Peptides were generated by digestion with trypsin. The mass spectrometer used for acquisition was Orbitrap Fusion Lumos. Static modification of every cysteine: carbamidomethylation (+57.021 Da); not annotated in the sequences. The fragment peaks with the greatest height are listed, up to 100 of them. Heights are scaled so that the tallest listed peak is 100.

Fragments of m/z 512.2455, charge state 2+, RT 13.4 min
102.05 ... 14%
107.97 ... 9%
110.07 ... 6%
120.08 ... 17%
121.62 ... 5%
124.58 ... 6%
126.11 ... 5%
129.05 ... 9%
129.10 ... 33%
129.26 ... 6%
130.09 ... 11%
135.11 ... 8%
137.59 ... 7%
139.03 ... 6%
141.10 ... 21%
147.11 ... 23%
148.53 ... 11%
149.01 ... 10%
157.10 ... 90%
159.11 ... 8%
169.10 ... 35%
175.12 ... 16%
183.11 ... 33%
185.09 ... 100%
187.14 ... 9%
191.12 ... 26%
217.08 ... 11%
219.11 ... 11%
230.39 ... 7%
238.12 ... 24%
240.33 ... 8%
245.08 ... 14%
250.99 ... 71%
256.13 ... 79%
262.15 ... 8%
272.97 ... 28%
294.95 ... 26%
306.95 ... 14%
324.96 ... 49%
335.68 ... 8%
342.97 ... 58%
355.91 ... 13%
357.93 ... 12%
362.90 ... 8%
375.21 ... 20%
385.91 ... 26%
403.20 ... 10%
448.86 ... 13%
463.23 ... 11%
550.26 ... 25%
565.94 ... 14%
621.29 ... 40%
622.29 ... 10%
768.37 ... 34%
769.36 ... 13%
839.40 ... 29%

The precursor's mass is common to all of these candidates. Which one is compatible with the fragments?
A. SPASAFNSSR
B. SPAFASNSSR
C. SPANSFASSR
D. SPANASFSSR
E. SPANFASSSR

Choice B (SPAFASNSSR). How many b and y ions match? 7 for A, 10 for B, 6 for C, 6 for D and 6 for E.

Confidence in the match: 99%
Fragment ions: 185.09 [b2] | 157.10 [a2] | 256.13 [b3] | 621.29 [y6] | 768.37 [y7] | 839.40 [y8] | 550.26 [y5] | 238.12 [b3-H2O] | 120.08 [Imm-F] | 175.12 [y1] | 463.23 [y4] | 403.20 [b4] | 262.15 [y2]